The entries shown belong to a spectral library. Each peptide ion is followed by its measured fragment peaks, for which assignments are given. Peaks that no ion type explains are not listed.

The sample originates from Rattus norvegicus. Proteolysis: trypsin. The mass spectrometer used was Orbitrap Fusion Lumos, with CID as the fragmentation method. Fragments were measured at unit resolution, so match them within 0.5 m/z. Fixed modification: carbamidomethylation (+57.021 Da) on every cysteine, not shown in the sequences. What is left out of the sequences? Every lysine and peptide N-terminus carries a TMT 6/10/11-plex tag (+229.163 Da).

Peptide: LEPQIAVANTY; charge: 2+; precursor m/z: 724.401
397.16 13 y3
450.20 44 y4-H2O
468.20 47 y4
472.31 42 b2
810.51 25 b5
881.53 39 b6
980.55 100 b7
1051.70 31 b8
Est. probability: 0.99

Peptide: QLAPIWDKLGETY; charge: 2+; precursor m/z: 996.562
443.23 8 a2
471.31 28 b2
514.38 10 a3
542.32 38 b3
724.47 11 a5
855.51 54 b11^2
939.58 53 y6
987.59 60 p-H2O^2
1053.66 37 b7
1054.54 25 y7
1240.80 20 y8
1432.73 8 y10-H2O
1450.83 100 y10
1521.96 20 y11
1634.85 10 y12
Est. probability: 0.99

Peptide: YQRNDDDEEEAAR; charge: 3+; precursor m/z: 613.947
317.19 15 y3
393.24 4 b1
446.21 17 y4
453.87 81 b5^2
511.18 55 b6^2
568.75 63 b7^2
575.24 21 y5
576.34 8 y5+i
582.32 100 y10^2
633.36 17 b8^2
698.11 38 b9^2
704.25 45 y6
705.18 14 y6+i
762.49 37 b10^2
798.04 39 b11^2
819.33 35 y7
820.26 17 y7+i
833.82 24 b12^2
934.32 21 y8
935.35 9 y8+i
Est. probability: 0.99